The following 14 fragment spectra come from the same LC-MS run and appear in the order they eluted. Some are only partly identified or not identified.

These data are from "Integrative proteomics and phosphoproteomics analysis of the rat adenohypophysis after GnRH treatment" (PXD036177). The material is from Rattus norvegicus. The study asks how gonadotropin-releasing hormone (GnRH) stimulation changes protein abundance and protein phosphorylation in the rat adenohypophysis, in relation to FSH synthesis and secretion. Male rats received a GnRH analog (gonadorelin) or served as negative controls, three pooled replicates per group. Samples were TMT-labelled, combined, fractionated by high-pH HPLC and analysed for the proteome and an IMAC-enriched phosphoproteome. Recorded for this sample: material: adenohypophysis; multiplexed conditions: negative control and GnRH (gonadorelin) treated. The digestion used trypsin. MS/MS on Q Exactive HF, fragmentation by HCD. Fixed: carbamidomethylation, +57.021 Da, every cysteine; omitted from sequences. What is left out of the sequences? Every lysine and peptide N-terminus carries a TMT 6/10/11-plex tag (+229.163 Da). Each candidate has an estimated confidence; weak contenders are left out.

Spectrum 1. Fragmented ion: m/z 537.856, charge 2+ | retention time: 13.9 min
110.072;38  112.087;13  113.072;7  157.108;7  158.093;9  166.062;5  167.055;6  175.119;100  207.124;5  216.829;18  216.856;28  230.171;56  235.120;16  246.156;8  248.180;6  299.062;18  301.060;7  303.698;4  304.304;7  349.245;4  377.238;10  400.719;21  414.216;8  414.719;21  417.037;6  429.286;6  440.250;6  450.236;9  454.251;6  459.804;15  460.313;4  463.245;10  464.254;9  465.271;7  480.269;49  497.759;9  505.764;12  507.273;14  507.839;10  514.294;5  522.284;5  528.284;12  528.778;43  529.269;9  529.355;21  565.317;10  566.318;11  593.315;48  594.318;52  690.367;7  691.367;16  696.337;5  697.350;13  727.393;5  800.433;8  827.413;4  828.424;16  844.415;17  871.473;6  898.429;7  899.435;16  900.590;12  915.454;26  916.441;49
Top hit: no reliable match
Measured neutral mass: 1073.697 Da

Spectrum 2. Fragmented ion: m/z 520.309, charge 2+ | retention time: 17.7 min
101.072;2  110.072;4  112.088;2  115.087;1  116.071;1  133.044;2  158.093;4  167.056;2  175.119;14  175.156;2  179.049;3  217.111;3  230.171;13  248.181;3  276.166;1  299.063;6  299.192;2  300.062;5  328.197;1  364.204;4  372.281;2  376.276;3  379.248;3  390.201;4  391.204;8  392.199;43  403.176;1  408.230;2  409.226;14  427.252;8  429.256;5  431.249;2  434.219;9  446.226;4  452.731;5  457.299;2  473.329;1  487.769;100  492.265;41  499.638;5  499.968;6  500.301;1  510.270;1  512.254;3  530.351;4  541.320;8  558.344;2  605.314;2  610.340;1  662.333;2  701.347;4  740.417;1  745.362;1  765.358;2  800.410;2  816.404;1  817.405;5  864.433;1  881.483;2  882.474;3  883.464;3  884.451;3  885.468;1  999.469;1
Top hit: unidentified
Measured neutral mass: 1038.603 Da

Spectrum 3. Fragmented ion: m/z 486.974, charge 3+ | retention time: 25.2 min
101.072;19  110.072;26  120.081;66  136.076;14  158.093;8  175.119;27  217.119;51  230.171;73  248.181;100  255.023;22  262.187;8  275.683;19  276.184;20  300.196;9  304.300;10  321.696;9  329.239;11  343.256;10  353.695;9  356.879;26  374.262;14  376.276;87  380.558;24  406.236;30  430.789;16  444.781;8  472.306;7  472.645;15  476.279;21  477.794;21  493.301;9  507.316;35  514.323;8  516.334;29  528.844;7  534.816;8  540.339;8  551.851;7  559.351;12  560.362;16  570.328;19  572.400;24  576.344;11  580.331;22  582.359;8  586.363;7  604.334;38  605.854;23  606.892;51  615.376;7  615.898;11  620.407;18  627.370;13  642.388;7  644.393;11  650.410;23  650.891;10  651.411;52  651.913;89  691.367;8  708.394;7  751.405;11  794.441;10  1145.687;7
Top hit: no peptide assigned
Measured neutral mass: 1457.900 Da

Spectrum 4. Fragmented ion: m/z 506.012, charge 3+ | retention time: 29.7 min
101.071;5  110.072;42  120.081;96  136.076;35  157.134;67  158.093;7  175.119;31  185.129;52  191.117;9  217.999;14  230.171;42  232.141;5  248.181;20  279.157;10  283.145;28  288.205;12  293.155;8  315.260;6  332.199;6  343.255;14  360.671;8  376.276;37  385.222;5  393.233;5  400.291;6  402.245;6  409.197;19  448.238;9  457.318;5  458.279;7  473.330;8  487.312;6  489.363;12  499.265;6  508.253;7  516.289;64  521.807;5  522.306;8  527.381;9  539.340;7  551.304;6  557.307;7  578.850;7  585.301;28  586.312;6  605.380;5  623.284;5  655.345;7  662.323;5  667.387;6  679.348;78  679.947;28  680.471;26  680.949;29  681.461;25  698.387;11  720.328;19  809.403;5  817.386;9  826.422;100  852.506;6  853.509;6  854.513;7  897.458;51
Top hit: no peptide assigned
Measured neutral mass: 1515.014 Da
Seems to contain ions of: MSHLPPDFEGR, charge 3, m/z 505.59; its peaks: y1 at 175.119; y2 at 232.141; y4 at 508.253; b3 at 585.301; b4 at 698.387; y6 at 720.328; y7 at 817.386

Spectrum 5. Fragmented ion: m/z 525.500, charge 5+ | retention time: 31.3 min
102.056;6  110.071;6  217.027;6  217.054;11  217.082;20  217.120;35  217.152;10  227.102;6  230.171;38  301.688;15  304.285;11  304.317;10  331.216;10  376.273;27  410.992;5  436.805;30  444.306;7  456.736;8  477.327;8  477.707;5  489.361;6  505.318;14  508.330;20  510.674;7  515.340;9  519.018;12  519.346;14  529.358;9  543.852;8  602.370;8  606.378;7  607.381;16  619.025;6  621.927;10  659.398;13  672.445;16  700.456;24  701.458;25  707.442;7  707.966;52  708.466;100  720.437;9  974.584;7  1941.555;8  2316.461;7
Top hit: no confident match
Measured neutral mass: 2622.464 Da

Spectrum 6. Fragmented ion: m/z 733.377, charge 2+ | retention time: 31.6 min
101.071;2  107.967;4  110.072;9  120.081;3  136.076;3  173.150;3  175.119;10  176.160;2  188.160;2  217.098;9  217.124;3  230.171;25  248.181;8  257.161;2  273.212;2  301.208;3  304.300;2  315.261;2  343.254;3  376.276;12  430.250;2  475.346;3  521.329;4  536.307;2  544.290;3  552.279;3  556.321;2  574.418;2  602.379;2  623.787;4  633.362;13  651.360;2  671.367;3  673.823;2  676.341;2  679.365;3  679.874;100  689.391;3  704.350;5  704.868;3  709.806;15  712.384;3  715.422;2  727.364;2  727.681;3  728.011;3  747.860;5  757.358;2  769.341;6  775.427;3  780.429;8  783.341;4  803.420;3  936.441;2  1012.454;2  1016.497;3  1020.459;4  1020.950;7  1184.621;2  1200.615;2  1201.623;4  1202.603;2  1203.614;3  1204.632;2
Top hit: no reliable match
Measured neutral mass: 1464.739 Da

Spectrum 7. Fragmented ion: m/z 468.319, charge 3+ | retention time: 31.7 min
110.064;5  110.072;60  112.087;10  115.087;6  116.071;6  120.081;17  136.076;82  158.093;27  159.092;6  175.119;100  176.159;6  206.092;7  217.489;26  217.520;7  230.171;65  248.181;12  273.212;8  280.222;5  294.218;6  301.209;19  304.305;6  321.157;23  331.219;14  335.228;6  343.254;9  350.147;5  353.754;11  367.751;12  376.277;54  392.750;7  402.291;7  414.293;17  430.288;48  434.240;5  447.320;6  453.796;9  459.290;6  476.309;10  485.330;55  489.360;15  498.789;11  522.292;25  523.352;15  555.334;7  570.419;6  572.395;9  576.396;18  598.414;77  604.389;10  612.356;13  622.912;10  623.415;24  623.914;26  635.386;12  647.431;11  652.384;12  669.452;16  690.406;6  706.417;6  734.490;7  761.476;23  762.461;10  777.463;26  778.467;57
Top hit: unidentified
Measured neutral mass: 1401.935 Da

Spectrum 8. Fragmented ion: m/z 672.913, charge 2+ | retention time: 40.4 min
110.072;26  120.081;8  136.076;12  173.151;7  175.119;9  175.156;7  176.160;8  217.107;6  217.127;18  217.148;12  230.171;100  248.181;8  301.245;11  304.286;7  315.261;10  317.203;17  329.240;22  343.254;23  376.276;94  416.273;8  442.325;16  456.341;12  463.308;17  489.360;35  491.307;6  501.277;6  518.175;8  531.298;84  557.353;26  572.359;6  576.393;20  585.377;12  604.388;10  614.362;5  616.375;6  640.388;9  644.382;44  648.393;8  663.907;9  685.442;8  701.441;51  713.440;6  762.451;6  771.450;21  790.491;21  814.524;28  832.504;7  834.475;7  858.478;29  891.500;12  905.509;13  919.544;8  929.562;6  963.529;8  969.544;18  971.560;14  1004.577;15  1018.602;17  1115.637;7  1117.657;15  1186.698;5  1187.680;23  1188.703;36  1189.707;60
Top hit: SEVVPVEK 45%; something unlisted 55%
Measured neutral mass: 1343.811 Da
Fragment ions: cleaved tag at 230.171; y1 at 376.276; y4 at 701.441; b4 at 644.382; b7 at 969.544; b1 at 317.203; y3 at 604.388; p-H2O^2 at 663.907

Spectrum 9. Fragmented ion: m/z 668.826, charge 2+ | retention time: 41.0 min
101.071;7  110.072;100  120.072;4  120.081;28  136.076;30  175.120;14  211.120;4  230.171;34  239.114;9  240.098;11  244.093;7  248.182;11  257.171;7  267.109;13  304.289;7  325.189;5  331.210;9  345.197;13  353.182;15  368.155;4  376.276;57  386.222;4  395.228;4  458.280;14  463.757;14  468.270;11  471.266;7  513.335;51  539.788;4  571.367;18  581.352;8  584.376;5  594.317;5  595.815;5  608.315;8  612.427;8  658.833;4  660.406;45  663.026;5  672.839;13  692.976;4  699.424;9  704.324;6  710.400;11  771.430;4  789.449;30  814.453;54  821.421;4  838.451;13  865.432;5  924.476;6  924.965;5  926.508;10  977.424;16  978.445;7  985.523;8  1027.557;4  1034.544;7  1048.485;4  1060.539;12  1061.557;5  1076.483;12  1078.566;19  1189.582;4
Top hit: no reliable match
Measured neutral mass: 1335.637 Da
Seems to contain ions of: DILQDYTHEFHK, charge 3, m/z 668.69; its peaks: y1 at 376.276; b2 at 458.280; y2 at 513.335; b3 at 571.367; y3 at 660.406; b4 at 699.424; y4 at 789.449; b5 at 814.453; y5 at 926.508; y6 at 1027.557; b7 at 1078.566

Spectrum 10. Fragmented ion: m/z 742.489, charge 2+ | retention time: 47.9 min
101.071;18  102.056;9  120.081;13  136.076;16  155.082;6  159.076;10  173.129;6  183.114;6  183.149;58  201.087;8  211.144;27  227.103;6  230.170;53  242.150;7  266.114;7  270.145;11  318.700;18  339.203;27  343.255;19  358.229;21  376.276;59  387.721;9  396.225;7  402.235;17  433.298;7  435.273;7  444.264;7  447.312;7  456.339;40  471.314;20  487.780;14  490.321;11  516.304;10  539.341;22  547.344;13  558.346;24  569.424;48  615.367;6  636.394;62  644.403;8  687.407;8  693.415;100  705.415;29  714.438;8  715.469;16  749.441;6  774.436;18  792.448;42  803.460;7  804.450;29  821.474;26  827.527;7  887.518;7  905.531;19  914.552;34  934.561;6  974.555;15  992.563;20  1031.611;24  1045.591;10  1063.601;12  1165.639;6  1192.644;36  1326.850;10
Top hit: no confident match
Measured neutral mass: 1482.963 Da
Seems to contain ions of: QLSFSLSAEPIQGPYK, charge 3, m/z 741.75; its peaks: y1 at 376.276; b2 at 471.314; y2 at 539.341; b3 at 558.346; y3 at 636.394; y4 at 693.415; b4 at 705.415; b5 at 792.448; y5 at 821.474; b6 at 905.531; y6 at 934.561; b7 at 992.563; y7 at 1031.611; b8 at 1063.601; b9 at 1192.644

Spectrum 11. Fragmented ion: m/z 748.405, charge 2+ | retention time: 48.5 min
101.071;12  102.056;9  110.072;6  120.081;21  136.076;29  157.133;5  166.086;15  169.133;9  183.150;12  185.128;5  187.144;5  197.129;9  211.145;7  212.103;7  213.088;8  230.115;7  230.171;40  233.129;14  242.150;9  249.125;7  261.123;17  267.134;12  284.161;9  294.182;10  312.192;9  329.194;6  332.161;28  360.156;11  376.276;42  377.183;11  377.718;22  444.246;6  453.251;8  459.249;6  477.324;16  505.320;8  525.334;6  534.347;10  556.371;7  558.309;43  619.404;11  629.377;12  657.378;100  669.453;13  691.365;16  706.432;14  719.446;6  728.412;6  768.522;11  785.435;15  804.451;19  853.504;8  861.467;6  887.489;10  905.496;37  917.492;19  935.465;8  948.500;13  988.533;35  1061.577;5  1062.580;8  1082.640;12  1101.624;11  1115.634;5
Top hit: no reliable match
Measured neutral mass: 1494.795 Da
Seems to contain ions of: QVVLVGQEPVLFSGSVK, charge 3, m/z 748.79; its peaks: y1 at 376.276; b4 at 669.453; y5 at 706.432; b5 at 768.522; y6 at 853.504; b8 at 1082.640

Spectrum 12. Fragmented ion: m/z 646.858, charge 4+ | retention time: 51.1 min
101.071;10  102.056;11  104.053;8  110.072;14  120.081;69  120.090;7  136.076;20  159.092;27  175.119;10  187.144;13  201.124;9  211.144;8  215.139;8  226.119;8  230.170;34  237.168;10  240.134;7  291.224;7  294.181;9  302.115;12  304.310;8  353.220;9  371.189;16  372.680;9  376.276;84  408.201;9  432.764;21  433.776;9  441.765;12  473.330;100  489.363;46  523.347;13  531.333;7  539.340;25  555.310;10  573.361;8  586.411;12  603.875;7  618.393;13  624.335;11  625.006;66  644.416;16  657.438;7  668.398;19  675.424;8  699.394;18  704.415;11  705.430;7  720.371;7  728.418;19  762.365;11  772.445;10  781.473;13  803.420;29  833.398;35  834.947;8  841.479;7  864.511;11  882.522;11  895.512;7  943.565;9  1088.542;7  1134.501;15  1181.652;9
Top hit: unknown
Measured neutral mass: 2583.403 Da

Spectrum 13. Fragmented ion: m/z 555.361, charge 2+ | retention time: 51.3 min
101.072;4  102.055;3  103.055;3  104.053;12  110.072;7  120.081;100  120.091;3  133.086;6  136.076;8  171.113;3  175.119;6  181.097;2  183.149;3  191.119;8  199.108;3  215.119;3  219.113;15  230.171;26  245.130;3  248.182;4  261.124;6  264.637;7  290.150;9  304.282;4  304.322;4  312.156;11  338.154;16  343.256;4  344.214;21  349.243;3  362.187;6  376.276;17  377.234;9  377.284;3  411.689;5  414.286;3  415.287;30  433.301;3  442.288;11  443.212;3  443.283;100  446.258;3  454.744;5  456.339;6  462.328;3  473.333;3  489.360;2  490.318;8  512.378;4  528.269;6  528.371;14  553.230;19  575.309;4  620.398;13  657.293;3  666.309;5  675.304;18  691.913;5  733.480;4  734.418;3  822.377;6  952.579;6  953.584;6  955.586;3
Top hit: unassigned
Measured neutral mass: 1108.707 Da

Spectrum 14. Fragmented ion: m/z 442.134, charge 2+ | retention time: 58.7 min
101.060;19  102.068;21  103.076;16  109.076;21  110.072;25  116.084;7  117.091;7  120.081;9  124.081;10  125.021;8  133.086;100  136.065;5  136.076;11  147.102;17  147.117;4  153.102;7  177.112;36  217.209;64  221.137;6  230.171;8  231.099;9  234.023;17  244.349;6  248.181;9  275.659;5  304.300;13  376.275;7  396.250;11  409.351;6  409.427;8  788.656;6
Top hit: no confident match
Measured neutral mass: 882.253 Da